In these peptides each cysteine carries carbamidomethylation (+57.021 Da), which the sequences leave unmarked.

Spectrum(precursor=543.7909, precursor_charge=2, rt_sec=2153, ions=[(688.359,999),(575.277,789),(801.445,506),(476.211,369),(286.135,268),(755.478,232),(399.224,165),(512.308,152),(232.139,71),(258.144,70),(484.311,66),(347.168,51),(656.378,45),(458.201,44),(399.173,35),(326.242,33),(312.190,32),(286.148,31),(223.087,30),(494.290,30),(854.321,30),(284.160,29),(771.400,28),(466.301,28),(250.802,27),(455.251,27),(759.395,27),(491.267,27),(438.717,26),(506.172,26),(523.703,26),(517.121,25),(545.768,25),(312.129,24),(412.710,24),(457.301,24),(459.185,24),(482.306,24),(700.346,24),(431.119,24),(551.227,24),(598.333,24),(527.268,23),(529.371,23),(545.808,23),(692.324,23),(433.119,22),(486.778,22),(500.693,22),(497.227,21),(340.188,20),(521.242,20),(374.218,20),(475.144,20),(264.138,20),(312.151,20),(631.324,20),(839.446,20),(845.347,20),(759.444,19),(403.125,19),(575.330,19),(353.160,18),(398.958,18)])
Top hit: DGLLLVEDGR
Confidence: high
Elemental formula: C46H79N13O17
Calculated monoisotopic mass: 1085.5717 Da
Explained intensity: 72%
Bond coverage: 6 of 9
Protein: Guanine deaminase (CCNA_02699, A0A0H3CCV3)
Location: 28-37
Neutral mass: 1085.567 Da
Specificity: one end was not made by the enzyme
Order taken from the database: D1-L3, G9-R10
Ion assignments: y2 232.139, a3 258.144, b3 286.135, internal LLV 326.242, y3 347.168, b4 399.224, y4-H2O 458.201, y4-NH3 459.185, y4 476.211, a5 484.311, b5-H2O 494.290, b5 512.308, y5 575.277, y6 688.359, y7 801.445

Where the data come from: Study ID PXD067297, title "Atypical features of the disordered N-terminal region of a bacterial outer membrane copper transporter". In terms of species, the sample is from Caulobacter vibrioides NA1000. Recorded for this sample: strain: NA1000; medium: PYE. Digestion protease: trypsin. MS/MS acquired on timsTOF Pro.